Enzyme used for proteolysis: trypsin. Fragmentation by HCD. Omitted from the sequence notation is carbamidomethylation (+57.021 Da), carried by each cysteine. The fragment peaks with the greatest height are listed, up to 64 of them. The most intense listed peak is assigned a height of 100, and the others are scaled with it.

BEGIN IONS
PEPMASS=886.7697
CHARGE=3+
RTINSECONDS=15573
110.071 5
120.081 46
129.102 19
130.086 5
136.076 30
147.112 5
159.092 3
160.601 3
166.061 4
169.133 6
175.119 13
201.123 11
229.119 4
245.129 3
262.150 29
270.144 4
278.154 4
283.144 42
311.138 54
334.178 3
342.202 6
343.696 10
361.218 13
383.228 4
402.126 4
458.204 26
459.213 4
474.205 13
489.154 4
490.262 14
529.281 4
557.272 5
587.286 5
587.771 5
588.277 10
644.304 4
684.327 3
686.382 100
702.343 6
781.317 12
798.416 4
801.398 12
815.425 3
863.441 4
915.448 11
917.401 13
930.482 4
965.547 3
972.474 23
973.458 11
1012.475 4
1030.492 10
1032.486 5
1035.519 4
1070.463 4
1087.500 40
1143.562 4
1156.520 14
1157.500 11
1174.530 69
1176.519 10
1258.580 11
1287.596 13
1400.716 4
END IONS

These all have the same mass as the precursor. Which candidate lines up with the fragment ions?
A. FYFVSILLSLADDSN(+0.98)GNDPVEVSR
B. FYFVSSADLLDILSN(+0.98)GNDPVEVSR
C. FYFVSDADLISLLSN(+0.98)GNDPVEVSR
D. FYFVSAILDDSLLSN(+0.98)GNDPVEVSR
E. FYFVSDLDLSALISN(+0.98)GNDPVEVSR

FYFVSSADLLDILSN(+0.98)GNDPVEVSR, choice B.

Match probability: 0.99
Interpreted peaks: 686.382 y6; 1174.530 y11; 311.138 b2; 120.081 Imm-F; 283.144 a2; 1087.500 y10; 136.076 Imm-Y; 262.150 y2; 458.204 b3; 972.474 y9; 1156.520 y11-H2O; 490.262 y4; 175.119 y1; 917.401 b8; 1287.596 y12; 361.218 y3; 801.398 y7; 1258.580 b11; 201.123 internal LS; 1157.500 y11-NH3; 915.448 y8; 1030.492 b9; 343.696 y6 2+; 342.202 internal DLL; 587.771 y11 2+; 557.272 b4; 402.126 internal N(+0.98)GND; 1070.463 y10-NH3; 644.304 b5; 1400.716 y13; 529.281 a4; 1012.475 b9-H2O; 229.119 internal DL; 1143.562 b10; 334.178 internal FVS